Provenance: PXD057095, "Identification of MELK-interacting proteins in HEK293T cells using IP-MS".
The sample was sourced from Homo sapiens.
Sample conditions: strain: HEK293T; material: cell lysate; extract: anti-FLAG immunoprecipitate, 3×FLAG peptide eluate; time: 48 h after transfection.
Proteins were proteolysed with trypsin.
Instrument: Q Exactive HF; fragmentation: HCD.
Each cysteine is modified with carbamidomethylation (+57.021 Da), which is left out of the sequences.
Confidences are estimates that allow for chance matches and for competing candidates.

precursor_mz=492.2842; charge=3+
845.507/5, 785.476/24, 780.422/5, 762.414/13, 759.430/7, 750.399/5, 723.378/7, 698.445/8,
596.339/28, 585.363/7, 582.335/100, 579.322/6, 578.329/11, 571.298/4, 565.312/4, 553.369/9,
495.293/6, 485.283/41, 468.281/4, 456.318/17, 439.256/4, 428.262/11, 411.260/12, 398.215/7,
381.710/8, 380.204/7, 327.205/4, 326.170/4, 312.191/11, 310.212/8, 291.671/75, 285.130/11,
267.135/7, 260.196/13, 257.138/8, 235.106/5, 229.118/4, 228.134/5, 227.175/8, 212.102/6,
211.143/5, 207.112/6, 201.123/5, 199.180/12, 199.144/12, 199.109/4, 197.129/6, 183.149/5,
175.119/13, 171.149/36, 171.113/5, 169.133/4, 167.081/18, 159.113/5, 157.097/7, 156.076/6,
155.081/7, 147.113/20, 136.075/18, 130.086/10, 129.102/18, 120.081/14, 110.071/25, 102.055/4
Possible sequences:
- TPIVGQPSIPGGPVR	almost certain
Error: +0.3 ppm
Matched intensity: 52%
Bond coverage: 10 of 14
Organism: Bos taurus
Observed mass: 1473.831 Da
Order not fixed by the main ion series: T1-P2, P7-S8, G12-V14
Fragment matches:
175.119 → y(1)
428.262 → y(4)
485.283 → y(5)
582.335 → y(6)
291.671 → y(6)++
199.109 → b(2)
312.191 → b(3)
411.260 → b(4)
468.281 → b(5)
596.339 → b(6)
780.422 → b(8)
565.312 → y(6)-NH3
578.329 → b(6)-H2O
762.414 → b(8)-H2O
171.113 → a(2)
129.102 → int. VG-CO
155.081 → int. PG
157.097 → int. VG
169.133 → int. PV-CO
183.149 → int. PI-CO
197.129 → int. PV
201.123 → int. SI
211.143 → int. PI
212.102 → int. PGG
310.212 → int. PIV
495.293 → int. PIVGQ